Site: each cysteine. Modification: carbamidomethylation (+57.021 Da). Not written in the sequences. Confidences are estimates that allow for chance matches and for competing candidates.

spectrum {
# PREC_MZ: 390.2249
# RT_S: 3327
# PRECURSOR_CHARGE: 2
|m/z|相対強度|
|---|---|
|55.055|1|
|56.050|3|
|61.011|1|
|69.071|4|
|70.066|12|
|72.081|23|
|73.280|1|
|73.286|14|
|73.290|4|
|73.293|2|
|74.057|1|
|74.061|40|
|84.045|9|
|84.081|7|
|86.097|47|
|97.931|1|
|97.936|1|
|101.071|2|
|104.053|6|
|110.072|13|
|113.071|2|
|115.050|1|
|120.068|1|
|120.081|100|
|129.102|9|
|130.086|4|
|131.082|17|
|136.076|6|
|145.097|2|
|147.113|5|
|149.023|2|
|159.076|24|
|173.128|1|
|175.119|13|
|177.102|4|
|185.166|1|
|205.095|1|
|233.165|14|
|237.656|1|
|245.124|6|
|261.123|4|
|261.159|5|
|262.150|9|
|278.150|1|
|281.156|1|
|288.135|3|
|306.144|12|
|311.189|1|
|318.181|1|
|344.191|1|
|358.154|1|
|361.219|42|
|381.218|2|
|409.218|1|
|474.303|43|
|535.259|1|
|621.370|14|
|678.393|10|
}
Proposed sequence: TGFIVSR
Match probability: 0.99
Other possibilities: none found
Theoretical neutral mass: 778.4337 Da
Mass error: +1.9 ppm
Explained intensity: 78%
Bond coverage: 6 of 6
From protein: Orn/DAP/Arg decarboxylase 2 N-terminal domain-containing protein (NEMVEDRAFT_v1g237274, A7SHW6)
Position in protein: 297-303
Measured neutral mass: 778.435 Da
Annotated peaks: y1 at 175.119, y2 at 262.150, y3 at 361.219, y4 at 474.303, y4²⁺ at 237.656, y5 at 621.370, y5²⁺ at 311.189, y6 at 678.393, b2 at 159.076, b3 at 306.144, y2-NH3 at 245.124, y3-NH3 at 344.191, b3-H2O at 288.135, a1 at 74.061, a2 at 131.082, a3 at 278.150, precursor-H2O²⁺ at 381.218, int. GF-CO at 177.102, int. GF at 205.095, int. FI-CO at 233.165, int. FI at 261.159, int. GFI at 318.181, Imm-V at 72.081, Imm-L/I at 86.097, Imm-F at 120.081

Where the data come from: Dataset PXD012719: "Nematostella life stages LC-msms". Sample organism: Nematostella vectensis. Digested with trypsin. MS instrument: Q Exactive | fragmentation: HCD.